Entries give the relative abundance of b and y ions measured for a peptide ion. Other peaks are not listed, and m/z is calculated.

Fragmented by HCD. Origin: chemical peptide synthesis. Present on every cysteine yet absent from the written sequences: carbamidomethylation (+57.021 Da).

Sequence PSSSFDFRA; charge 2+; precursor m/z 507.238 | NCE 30
185.0921 34 b2
246.1561 2 y2
272.1241 5 b3
359.1561 4 b4
393.2245 62 y3
462.7141 3 b8^2
508.2514 10 y4
621.2515 14 b6
655.3198 16 y5
742.3519 25 y6
829.3839 71 y7
916.4159 100 y8

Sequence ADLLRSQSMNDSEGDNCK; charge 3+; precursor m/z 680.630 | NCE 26
147.1128 7 y1
187.0713 17 b2
300.1554 27 b3
307.1435 7 y2
392.7192 5 b7^2
405.1584 7 y7^2
421.1864 15 y3
436.2352 17 b8^2
501.7555 7 b9^2
519.6933 15 y9^2
536.2133 12 y4
558.7770 10 b10^2
569.3406 17 b5
593.2348 100 y5
616.2904 29 b11^2
656.3726 7 b6
659.8065 12 b12^2
722.2774 49 y6
724.3278 2 b13^2
784.4312 37 b7
809.3094 73 y7
814.3254 24 y14^2
870.8674 34 y15^2
924.3364 51 y8
927.4095 37 y16^2
984.9229 10 y17^2
1002.5037 44 b9
1038.3793 61 y9
1116.5466 5 b10
1169.4198 7 y10
1231.5736 5 b11
1256.4518 7 y11

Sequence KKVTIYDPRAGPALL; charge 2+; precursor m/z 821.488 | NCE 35
132.1019 2 y1
257.1972 8 b2
356.2656 7 b3
457.3133 2 b4
570.3973 3 b5
757.4405 2 y14^2
794.4883 100 y8
848.4876 6 b7
1072.5786 3 y10
1185.6626 3 y11
1286.7103 7 y12
1385.7787 4 y13

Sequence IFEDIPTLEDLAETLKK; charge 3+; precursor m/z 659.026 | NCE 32
147.1128 4 y1
261.1598 24 b2
275.2078 6 y2
388.2918 2 y3
390.2024 3 b3
401.7553 1 y7^2
489.3395 6 y4
505.2293 13 b4
523.7900 2 y9^2
580.3321 3 y10^2
618.3134 3 b5
618.3821 5 y5
630.8559 4 y11^2
679.3823 100 y12^2
689.4192 11 y6
735.9243 10 y13^2
793.4378 4 y14^2
802.5033 7 y7
816.4138 1 b7
857.9591 8 y15^2
917.5302 13 y8
931.4933 5 y16^2
1046.5729 16 y9
1159.6569 10 y10
1260.7046 8 y11
1357.7573 40 y12

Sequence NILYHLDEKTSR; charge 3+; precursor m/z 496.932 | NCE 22
228.1343 13 b2
310.6718 8 y5^2
341.2183 3 b3
363.1987 2 y3
493.2567 11 y8^2
574.7884 24 y9^2
620.3362 1 y5
631.3304 100 y10^2
687.8724 3 y11^2
735.3632 2 y6
848.4472 2 y7
869.4516 4 b7

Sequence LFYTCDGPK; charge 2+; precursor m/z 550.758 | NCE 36
147.1128 19 y1
244.1656 20 y2
261.1598 24 b2
301.1870 86 y3
416.2140 24 y4
576.2446 31 y5
677.2923 58 y6
840.3557 100 y7
987.4241 26 y8

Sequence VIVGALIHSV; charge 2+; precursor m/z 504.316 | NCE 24
205.1183 1 y2
213.1598 60 b2
312.2282 9 b3
342.1772 10 y3
369.2496 2 b4
398.2398 17 y8^2
440.2867 3 b5
454.7818 3 y9^2
455.2613 6 y4
553.3708 2 b6
568.3453 6 y5
639.3824 6 y6
696.4039 43 y7
795.4723 100 y8
908.5564 3 y9

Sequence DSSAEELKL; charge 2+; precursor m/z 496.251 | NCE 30
132.1019 43 y1
203.0663 47 b2
260.1969 65 y2
290.0983 5 b3
351.7053 4 y6^2
361.1354 3 b4
373.2809 27 y3
395.2213 5 y7^2
438.7373 3 y8^2
490.1780 5 b5
502.3235 24 y4
619.2206 7 b6
631.3661 56 y5
702.4033 43 y6
732.3046 4 b7
789.4352 100 y7
876.4673 4 y8

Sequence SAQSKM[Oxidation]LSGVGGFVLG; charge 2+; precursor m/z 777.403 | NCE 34
159.0764 44 b2
189.1234 87 y2
287.1350 32 b3
288.1918 14 y3
374.1670 25 b4
425.2104 5 b8^2
453.7211 16 b9^2
502.2620 18 b5
503.2553 29 b10^2
531.7661 46 b11^2
560.2768 56 b12^2
633.8110 18 b13^2
649.2974 27 b6
762.3815 34 b7
849.4135 29 b8
906.4349 47 b9
1005.5034 48 b10
1062.5248 11 b11
1119.5463 100 b12
1266.6147 43 b13
1365.6831 9 b14

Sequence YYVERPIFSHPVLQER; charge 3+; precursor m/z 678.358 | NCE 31
175.1190 14 y1
304.1616 2 y2
327.1339 9 b2
371.2163 22 y6^2
404.7030 2 b6^2
426.2024 2 b3
432.2201 7 y3
439.7458 5 y7^2
483.2618 1 y8^2
545.3042 26 y4
556.7960 2 y9^2
578.2953 2 b9^2
644.3726 16 y5
646.8248 9 b10^2
661.8644 2 y11^2
711.3461 4 b5
739.9150 3 y12^2
741.4254 100 y6
744.8853 2 b12^2
801.4274 3 b13^2
804.4363 7 y13^2
808.3988 2 b6
853.9705 20 y14^2
878.4843 4 y7
921.4828 5 b7
935.5021 16 y15^2
965.5163 3 y8
1068.5513 7 b8
1112.5847 2 y9
1155.5834 24 b9
1292.6422 16 b10
1322.7216 2 y11